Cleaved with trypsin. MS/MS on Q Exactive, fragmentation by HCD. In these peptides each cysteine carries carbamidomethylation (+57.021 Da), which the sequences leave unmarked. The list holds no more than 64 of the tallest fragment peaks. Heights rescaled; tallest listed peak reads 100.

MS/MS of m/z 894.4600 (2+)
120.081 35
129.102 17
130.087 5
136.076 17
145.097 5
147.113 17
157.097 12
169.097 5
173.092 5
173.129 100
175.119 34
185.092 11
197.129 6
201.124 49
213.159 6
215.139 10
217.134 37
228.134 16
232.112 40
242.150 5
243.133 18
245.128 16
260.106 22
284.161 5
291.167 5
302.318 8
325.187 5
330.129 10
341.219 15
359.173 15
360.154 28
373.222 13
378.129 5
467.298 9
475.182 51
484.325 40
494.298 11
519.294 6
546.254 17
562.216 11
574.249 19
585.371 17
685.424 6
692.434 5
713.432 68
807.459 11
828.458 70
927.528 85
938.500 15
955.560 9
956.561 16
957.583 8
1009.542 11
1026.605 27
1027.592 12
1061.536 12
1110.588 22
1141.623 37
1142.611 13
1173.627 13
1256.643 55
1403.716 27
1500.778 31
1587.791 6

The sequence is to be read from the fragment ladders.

Precursor neutral mass is 1786.905 Da (m/z 894.4600, charge state 2+).

y ladder as read from the C-terminus, with water plus a proton (19.018) as the base:
y1 175.119: +156.101 = R
y(n) 484.325: +309.206 = residues not identified by this step
y(n) 585.371: +101.046 = T
y(n) 713.432: +128.061 = Q
y(n) 828.458: +115.026 = D
y(n) 927.528: +99.070 = V
y(n) 1026.605: +99.077 = V
y(n) 1141.623: +115.018 = D
y(n) 1256.643: +115.020 = D
y(n) 1403.716: +147.073 = F
y(n) 1500.778: +97.062 = P
y(n) 1587.791: +87.013 = S
Step from the last y ion to MH+: 200.12 = perhaps L/I + S, or T + V (order unknown)

These singly charged ions give only part of the sequence: {200.12}SPFDDVVDQT{309.206}R.

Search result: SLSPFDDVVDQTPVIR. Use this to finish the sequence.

Gap 200.12 -> SL (200.116)
Gap 309.206 -> PVI (309.205)
The whole peptide comes to 1786.910 Da, against 1786.905 measured.

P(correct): 0.99
Ion assignments: 120.08 = immonium F | 157.10 = internal-SP-CO | 173.13 = a(2) | 175.12 = y(1) | 185.09 = internal-SP | 197.13 = internal-PV | 201.12 = b(2) | 213.16 = internal-VI | 217.13 = internal-PF-CO | 245.13 = internal-PF | 330.13 = internal-DDV | 360.15 = internal-PFD | 378.13 = internal-FDD | 467.30 = y(4)-NH3 | 475.18 = internal-PFDD | 484.33 = y(4) | 574.25 = internal-PFDDV | 585.37 = y(5) | 713.43 = y(6) | 828.46 = y(7) | 927.53 = y(8) | 1026.61 = y(9) | 1141.62 = y(10) | 1256.64 = y(11) | 1403.72 = y(12) | 1500.78 = y(13) | 1587.79 = y(14)